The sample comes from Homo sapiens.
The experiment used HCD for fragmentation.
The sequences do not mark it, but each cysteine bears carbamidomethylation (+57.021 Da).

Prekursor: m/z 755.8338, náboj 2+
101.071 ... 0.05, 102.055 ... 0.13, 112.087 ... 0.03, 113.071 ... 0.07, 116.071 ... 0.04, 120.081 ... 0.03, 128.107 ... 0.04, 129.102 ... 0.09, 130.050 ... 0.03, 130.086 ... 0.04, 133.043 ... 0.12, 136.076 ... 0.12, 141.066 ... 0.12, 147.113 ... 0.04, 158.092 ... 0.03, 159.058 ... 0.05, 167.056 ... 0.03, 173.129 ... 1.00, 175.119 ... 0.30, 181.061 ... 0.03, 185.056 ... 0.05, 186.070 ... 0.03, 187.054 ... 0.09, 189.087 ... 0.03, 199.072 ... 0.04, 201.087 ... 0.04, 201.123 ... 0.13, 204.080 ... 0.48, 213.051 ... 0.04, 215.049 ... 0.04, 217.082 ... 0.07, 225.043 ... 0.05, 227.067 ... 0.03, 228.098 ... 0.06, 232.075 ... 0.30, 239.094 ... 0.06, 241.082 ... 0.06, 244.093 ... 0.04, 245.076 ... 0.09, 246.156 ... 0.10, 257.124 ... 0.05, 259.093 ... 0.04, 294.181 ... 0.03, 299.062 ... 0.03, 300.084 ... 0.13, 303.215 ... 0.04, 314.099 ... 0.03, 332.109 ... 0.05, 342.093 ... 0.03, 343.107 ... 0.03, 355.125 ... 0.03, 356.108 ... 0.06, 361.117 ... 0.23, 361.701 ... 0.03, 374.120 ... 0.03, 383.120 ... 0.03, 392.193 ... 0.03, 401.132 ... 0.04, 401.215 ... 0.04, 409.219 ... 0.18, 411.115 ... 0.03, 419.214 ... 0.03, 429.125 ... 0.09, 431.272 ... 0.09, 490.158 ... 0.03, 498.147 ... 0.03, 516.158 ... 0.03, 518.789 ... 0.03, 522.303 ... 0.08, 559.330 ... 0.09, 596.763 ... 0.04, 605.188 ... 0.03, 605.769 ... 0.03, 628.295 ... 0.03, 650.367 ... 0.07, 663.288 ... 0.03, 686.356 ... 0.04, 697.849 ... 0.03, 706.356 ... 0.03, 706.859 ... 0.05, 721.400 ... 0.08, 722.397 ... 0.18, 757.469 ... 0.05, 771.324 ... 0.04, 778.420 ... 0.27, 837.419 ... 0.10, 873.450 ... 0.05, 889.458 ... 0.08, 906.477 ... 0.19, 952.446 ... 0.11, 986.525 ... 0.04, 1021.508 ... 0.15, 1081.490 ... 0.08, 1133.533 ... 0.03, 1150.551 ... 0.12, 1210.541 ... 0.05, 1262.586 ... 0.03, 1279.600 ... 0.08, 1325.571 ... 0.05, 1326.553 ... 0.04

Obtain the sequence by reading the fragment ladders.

Precursor m/z 755.8338 at 2+ works out to 1509.653 Da neutral mass.

y ladder as read from the C-terminus, with water plus a proton (19.018) as the base:
y1 175.119: +156.101 = R
y2 246.156: +71.037 = A
y3 409.219: +163.063 = Y
y4 522.303: +113.084 = L/I
y5 650.367: +128.064 = Q
y6 721.400: +71.033 = A
y7 778.420: +57.020 = G
y8 906.477: +128.057 = Q
y9 1021.508: +115.031 = D
y10 1150.551: +129.043 = E
y11 1279.600: +129.049 = E
Interval from the last y ion to the full peptide (MH+): 231.06 = a gap that may be A + C(+57.02) (this step gives no order)

Series: b; read from: N-terminus; start: a proton (1.007):
b2 232.075: +231.068 = a gap that may be A + C(+57.02) (this step gives no order)
b3 361.117: +129.042 = E
b4 490.158: +129.041 = E
b5 605.188: +115.030 = D

Sequence with mass gaps: [231.068 Da]EEDQGAQLYAR. L is written for L/I.

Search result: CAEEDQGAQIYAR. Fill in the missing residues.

C[Carbamidomethyl]A accounts for the 231.068 gap (calc. 231.068).
Whole peptide: calculated 1509.652 Da, measured 1509.653.

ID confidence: 99%
Ion assignments:
y1 175.12
y2 246.16
y3 409.22
y4 522.30
y5 650.37
y6 721.40
y7 778.42
y8 906.48
y9 1021.51
y10 1150.55
y11 1279.60
b2 232.08
b3 361.12
b4 490.16
b5 605.19
y1-NH3 158.09
y3-NH3 392.19
y8-NH3 889.46
b3-H2O 343.11
a1 133.04
a2 204.08
internal QGA 257.12
internal EED-H2O 356.11
internal EED 374.12
imm(Q) 101.07
imm(E) 102.06
imm(R-NH3) 112.09
imm(Y) 136.08